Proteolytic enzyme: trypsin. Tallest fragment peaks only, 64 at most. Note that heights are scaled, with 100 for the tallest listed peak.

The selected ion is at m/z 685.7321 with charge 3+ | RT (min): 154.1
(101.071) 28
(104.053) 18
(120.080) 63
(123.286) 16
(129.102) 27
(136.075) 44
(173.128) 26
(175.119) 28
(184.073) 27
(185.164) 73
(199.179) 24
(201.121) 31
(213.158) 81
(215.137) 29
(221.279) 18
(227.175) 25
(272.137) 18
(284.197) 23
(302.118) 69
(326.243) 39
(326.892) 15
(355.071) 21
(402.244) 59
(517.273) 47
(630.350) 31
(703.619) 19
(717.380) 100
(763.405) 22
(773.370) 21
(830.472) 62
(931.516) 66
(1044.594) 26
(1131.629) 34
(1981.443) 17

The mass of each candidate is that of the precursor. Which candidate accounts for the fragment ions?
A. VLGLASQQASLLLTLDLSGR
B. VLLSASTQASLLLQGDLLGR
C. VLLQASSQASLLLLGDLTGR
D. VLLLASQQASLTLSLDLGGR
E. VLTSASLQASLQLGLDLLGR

The peptide is VLLLASQQASLTLSLDLGGR (D).

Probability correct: 99%
Fragment ions: y1+ (175.119) | y4+ (402.244) | y5+ (517.273) | y6+ (630.350) | y7+ (717.380) | y8+ (830.472) | y9+ (931.516) | y10+ (1044.594) | y11+ (1131.629) | b2+ (213.158) | b3+ (326.243) | y3-NH3+ (272.137) | a2+ (185.164) | int SL-CO (173.128) | int LL-CO (199.179) | int SL (201.121) | int LT (215.137) | int LL (227.175) | Q immonium (101.071)